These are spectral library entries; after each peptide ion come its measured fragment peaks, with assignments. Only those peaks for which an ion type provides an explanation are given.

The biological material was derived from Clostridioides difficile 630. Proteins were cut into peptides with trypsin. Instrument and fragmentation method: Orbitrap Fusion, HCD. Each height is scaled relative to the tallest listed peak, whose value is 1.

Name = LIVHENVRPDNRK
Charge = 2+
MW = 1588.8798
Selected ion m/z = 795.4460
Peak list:
- 199.180: 0.192 [a(2)]
- 227.176: 0.209 [b(2)]
- 237.134: 0.063 [int(VH)]
- 267.107: 0.061 [int(HE)]
- 400.230: 0.091 [y(3)-17]
- 417.257: 1.000 [y(3)]
- 435.309: 0.060 [a(4)]
- 463.302: 0.092 [b(4)]
- 499.779: 0.066 [y(8)^2]
- 592.348: 0.099 [b(5)]
- 624.315: 0.131 [y(10)-17^2]
- 629.337: 0.158 [y(5)]
- 632.830: 0.098 [y(10)^2]
- 673.847: 0.073 [y(11)-17^2]
- 682.362: 0.066 [y(11)^2]
- 722.396: 0.169 [b(12)^2]
- 786.450: 0.256 [precursor-18^2]
- 786.939: 0.583 [precursor-17^2]
- 805.457: 0.062 [b(7)]
- 981.523: 0.135 [y(8)-17]
- 1110.567: 0.115 [y(9)-17]
- 1173.638: 0.928 [b(10)]
- 1247.632: 0.092 [y(10)-17]
Est. probability: 0.99

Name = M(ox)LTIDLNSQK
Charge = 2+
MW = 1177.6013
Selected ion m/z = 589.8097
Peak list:
- 147.113: 0.161 [y(1)]
- 197.129: 0.392 [b(2)-64]
- 233.131: 1.000 [a(2)]
- 261.127: 0.333 [b(2)]
- 330.167: 0.160 [int(TID)]
- 362.205: 0.201 [y(3)]
- 459.223: 0.174 [y(4)-17]
- 476.250: 0.162 [y(4)]
- 704.359: 0.489 [y(6)]
- 817.435: 0.217 [y(7)]
- 918.488: 0.426 [y(8)]
Est. probability: 0.99